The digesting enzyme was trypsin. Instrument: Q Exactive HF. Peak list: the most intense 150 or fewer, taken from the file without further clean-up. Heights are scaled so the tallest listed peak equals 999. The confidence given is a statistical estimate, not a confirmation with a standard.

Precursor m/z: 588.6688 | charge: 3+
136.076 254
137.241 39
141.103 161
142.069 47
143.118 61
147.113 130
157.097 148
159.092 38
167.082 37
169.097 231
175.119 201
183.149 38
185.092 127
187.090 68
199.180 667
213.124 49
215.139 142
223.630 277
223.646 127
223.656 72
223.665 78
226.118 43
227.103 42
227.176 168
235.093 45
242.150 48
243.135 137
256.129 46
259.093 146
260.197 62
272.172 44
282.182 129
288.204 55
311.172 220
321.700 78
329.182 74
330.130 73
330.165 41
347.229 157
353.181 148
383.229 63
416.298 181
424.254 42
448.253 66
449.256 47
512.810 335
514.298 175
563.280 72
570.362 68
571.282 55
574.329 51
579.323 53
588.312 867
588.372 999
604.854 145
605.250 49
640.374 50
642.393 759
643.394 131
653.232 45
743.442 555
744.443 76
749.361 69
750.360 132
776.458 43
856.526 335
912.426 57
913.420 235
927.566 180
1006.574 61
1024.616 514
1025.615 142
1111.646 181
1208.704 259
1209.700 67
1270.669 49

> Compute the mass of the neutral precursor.
Multiplying (m/z − 1.00728) by 3 gives a neutral mass of 1762.985 Da.

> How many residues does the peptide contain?
The peptide is 16 residues long.

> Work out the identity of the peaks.
AP-CO internal = 141.103 | y1 = 147.113 | PS-CO internal = 157.097 | PS-H2O internal = 167.082 | AP internal = 169.097 | PS internal = 185.092 | a2 = 199.180 | LT internal = 215.139 | PE internal = 227.103 | b2 = 227.176 | LE internal = 243.135 | APS internal = 256.129 | EE internal = 259.093 | PAL internal = 282.182 | y5^2 = 321.700 | EEA internal = 330.130 | APSP internal = 353.181 | PALT internal = 383.229 | y3 = 416.298 | y9^2 = 512.810 | y11^2 = 604.854 | y12^2 = 640.374 | y5 = 642.393 | y5+i = 643.394 | y6 = 743.442 | y6+i = 744.443 | y7 = 856.526 | y8 = 927.566 | y9 = 1024.616 | y9+i = 1025.615 | y10 = 1111.646 | y11 = 1208.704 | y11+i = 1209.700

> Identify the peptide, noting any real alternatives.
{"LLEEAPSPALTPELRK": "confident"}

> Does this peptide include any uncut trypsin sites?
1 missed: after R15.